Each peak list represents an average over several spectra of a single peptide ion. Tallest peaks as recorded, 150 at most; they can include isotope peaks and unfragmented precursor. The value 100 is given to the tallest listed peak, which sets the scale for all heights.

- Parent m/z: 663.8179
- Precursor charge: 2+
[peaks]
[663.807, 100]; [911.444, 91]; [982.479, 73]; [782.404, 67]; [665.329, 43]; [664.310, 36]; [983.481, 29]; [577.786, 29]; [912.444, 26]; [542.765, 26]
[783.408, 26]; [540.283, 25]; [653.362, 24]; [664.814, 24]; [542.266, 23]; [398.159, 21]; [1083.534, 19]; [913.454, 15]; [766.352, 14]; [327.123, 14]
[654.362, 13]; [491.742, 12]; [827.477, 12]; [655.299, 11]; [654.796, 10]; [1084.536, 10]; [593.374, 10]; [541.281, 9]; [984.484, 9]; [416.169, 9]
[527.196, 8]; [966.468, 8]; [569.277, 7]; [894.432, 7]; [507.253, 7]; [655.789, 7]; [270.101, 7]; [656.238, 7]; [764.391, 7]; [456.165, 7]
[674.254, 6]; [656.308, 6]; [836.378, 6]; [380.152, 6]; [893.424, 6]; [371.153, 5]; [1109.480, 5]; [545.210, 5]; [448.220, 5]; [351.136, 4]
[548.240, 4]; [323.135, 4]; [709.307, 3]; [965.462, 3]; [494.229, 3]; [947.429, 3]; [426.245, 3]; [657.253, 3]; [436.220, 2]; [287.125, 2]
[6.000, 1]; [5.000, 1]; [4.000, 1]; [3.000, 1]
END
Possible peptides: {"GDATAEEINHAAK": "99%"}
Calculated monoisotopic mass: 1325.6212 Da
Order not fixed by the main ion series: G1-D2, H10-A11, A12-K13
Peak annotations:
663.807,parent²⁺
911.444,y8
982.479,y9
782.404,y7
664.310,parent²⁺ isotope
983.481,y9 isotope
577.786,y11²⁺
912.444,y8 isotope
542.765,y10²⁺ isotope
783.408,y7 isotope
540.283,y5
653.362,y6
664.814,parent²⁺ 2nd isotope
542.266,y10²⁺
398.159,b5-H2O
1083.534,y10
913.454,y8 2nd isotope
327.123,b4-H2O
654.362,y6 isotope
491.742,y9²⁺
655.299,parent-NH3²⁺
654.796,parent-H2O²⁺
1084.536,y10 isotope
541.281,y5 isotope
984.484,y9 2nd isotope
416.169,b5
527.196,b6-H2O
569.277,y11-NH3²⁺
894.432,y8-NH3
655.789,parent-NH3²⁺ isotope
656.238,b7-H2O
764.391,y7-H2O
674.254,b7
893.424,y8-H2O
1109.480,b11
545.210,b6
965.462,y9-NH3
494.229,internal EINH
426.245,y4
657.253,b7-H2O isotope
436.220,internal INHA

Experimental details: Organism: Zea mays. The fragments were produced by CID.